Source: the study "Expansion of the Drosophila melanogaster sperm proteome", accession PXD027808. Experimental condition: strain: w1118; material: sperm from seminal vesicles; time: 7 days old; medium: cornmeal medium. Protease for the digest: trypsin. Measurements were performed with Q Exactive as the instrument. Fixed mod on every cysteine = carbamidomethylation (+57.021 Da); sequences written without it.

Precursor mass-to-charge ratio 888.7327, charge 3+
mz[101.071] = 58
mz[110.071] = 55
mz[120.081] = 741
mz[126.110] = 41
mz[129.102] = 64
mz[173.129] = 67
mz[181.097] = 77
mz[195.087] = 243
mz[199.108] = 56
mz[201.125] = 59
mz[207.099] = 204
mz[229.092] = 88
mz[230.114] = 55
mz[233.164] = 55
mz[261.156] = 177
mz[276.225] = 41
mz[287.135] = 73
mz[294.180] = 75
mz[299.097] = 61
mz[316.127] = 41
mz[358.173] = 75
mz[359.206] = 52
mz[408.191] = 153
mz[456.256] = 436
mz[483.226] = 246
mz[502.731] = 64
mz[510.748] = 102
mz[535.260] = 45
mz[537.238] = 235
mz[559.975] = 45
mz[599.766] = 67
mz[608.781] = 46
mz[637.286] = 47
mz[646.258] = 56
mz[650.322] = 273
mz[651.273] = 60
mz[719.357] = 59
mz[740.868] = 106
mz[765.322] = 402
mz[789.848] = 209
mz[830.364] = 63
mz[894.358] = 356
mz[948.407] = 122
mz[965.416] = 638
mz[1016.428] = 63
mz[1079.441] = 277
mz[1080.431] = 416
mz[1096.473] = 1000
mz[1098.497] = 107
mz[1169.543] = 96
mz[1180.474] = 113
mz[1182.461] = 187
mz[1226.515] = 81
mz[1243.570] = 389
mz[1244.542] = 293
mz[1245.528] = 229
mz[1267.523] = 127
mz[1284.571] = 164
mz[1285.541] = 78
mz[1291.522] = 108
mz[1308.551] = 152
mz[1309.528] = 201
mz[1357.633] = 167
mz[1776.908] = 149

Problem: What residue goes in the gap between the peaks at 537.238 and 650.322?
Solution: It works out to 113.084, which fits leucine or isoleucine (L/I) (residue mass 113.084).

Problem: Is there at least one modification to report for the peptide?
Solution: Yes, report oxidation on M22.

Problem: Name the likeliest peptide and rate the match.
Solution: GHLDNISNNMFIGATNAENNEM(+15.99)NK
Confidence: 99%

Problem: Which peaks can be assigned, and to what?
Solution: b10 (1096.473) | imm(F) (120.081) | y8 (965.416) | y6 (765.322) | b11 (1243.570) | y7 (894.358) | y12-64 (1244.542) | y9 (1079.441) | b6 (650.322) | b9^2 (483.226) | b2 (195.087) | b5 (537.238) | y2 (261.156) | y13-64 (1357.633) | y3 (408.191) | y12 (1308.551) | b9-17 (948.407) | y10 (1180.474) | y12-17 (1291.522) | int(NN) (229.092) | b11-17 (1226.515) | int(ATNA) (358.173) | int(ATN) (287.135) | int(IS-28) (173.129) | y1-18 (129.102) | y7-64 (830.364) | y5 (651.273) | int(IS) (201.125) | b7-18 (719.357) | y12-17^2 (646.258) | int(GAT) (230.114) | imm(H) (110.071) | int(SNN) (316.127)